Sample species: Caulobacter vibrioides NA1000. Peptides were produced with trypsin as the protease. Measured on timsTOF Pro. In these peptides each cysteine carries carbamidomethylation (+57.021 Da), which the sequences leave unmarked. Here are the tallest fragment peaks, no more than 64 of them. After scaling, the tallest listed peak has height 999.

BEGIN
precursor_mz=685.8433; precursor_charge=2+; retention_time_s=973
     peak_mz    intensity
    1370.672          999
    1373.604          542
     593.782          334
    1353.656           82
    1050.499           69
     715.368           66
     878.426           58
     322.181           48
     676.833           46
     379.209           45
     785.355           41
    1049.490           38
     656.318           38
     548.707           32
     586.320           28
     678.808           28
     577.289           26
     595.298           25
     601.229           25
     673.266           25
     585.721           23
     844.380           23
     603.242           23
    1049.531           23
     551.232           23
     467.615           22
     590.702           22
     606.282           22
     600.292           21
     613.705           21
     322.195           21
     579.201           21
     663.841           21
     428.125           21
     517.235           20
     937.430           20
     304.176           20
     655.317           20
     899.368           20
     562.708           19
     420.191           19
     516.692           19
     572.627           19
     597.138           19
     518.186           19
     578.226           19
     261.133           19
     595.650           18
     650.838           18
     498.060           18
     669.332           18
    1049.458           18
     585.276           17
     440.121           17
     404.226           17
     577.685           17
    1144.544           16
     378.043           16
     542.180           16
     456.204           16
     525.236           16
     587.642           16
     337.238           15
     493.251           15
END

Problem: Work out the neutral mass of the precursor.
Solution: The neutral mass is 1369.672 Da, from (m/z − 1.00728) × 2.

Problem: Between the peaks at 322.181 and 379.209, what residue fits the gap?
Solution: The residue matching the gap of 57.028 is glycine (G), residue mass 57.021.

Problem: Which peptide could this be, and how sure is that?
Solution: ALHGNYEPNSLR
How sure: secure

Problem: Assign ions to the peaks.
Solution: 304.176 [b3-H2O] | 322.181 [b3] | 379.209 [b4] | 493.251 [b5] | 585.276 [y10-NH3²⁺] | 586.320 [y5] | 593.782 [y10²⁺] | 656.318 [b6] | 676.833 [parent-H2O²⁺] | 715.368 [y6] | 785.355 [b7] | 878.426 [y7] | 1049.490 [y9] | 1370.672 [parent]

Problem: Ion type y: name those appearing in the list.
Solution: y5, y6, y7, y9 and y10.

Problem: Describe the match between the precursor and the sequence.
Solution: By calculation the m/z is 685.8442, which means an error of -1.3 ppm.